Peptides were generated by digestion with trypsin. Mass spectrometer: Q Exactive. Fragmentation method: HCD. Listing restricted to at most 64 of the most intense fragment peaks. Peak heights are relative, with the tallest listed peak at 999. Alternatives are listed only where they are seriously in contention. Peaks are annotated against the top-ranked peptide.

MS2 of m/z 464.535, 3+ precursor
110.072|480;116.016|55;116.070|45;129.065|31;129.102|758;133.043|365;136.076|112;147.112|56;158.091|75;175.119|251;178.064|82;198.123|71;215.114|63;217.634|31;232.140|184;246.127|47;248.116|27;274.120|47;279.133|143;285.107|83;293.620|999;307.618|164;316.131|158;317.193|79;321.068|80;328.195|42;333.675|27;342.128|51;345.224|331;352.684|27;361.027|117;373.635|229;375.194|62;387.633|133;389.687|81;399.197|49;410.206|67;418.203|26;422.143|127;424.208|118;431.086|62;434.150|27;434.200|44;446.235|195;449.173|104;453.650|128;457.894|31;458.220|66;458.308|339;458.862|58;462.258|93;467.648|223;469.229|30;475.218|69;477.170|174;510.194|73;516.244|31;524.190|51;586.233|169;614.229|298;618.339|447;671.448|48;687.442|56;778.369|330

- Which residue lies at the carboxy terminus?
  R, arginine.

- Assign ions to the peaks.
  110.072 H immonium, 618.339 y5, 133.043 C(cam) immonium, 458.308 y4, 345.224 y3, 778.369 y6, 614.229 b4, 175.119 y1, 467.648 b6^2, 232.140 y2, 477.170 b3, 586.233 a4, 307.618 b4^2, 387.633 b5^2, 449.173 a3, 389.687 y6^2, 321.068 int. C[Carbamidomethyl]C[Carbamidomethyl], 158.091 y1-17, 458.220 y7^2, 215.114 y2-17, 458.862 prec-17^3, 524.190 b7^2, 246.127 int. C[Carbamidomethyl]L-28, 274.120 int. C[Carbamidomethyl]L, 328.195 y3-17, 434.150 int. C[Carbamidomethyl]C[Carbamidomethyl]L

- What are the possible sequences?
  - RC[Carbamidomethyl]C[Carbamidomethyl]HC[Carbamidomethyl]C[Carbamidomethyl]LLGR: 99%